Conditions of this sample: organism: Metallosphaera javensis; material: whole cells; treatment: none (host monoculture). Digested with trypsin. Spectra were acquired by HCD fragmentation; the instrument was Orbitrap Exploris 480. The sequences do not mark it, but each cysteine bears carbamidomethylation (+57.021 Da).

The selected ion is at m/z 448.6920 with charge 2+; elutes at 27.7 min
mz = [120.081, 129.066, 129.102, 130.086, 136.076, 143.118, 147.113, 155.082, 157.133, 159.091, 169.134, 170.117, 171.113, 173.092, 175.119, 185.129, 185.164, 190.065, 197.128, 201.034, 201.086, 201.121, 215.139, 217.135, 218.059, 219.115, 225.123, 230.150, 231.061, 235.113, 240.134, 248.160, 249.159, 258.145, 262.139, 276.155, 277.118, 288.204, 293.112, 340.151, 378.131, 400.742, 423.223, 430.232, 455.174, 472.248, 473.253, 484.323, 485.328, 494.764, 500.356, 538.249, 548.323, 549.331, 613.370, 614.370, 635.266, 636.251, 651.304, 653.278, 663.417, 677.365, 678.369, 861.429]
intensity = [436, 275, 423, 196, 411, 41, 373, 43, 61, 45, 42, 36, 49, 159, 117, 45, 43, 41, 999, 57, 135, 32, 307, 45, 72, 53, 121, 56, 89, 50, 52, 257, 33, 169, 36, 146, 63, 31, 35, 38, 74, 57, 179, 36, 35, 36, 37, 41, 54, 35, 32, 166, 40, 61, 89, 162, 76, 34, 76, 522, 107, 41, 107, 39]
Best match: AAWMM(ox)DR (confidence 35%); alternatively AAWM(ox)MDR (confidence 25%)
Measured neutral mass: 895.369 Da
Peak assignments for the first candidate: y1 at 175.119; immonium W at 159.091